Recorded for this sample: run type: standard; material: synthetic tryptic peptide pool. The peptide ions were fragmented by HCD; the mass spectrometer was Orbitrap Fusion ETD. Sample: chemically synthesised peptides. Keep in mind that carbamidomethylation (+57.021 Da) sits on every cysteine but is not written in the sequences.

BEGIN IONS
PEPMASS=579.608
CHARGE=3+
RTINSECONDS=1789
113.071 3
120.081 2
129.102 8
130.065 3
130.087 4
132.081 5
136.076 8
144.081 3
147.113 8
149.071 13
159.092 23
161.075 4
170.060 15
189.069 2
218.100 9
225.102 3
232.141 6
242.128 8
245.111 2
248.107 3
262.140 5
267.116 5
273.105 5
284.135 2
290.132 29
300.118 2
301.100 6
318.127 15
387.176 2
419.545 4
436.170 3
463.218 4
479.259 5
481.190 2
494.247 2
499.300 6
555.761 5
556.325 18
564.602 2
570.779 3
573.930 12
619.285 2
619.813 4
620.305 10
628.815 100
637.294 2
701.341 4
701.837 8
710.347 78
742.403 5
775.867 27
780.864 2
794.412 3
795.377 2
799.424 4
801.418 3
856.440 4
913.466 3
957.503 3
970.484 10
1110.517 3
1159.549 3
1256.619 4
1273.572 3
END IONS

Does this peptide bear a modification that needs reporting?
Negative.

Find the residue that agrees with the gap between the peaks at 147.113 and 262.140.
A residue mass of 115.027, that of aspartate (D), matches the observed gap of 115.027.

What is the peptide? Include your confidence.
WMYPSDRPLQSNDK (almost certain, 99%)

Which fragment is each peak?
{"y(1) +K": 147.113, "y(2) +D": 262.140, "y(4) +SN": 463.218, "y(8)": 957.503, "y(8)(2+)": 479.259, "y(11) +PSD": 1256.619, "y(11)(2+)": 628.815, "y(11)(3+)": 419.545, "y(12)(2+) +Y": 710.347, "y(13)(2+) +M": 775.867, "b(2) +WM": 318.127, "b(3) +Y": 481.190, "y(1)-H2O": 129.102, "y(1)-NH3": 130.087, "y(2)-NH3": 245.111, "y(11)-H2O(2+)": 619.813, "y(11)-NH3(2+)": 620.305, "y(12)-H2O(2+)": 701.341, "y(12)-NH3(2+)": 701.837, "b(2)-H2O": 300.118, "a(2)": 290.132, "precursor-NH3(3+)": 573.930, "Y immonium": 136.076, "W immonium": 159.092}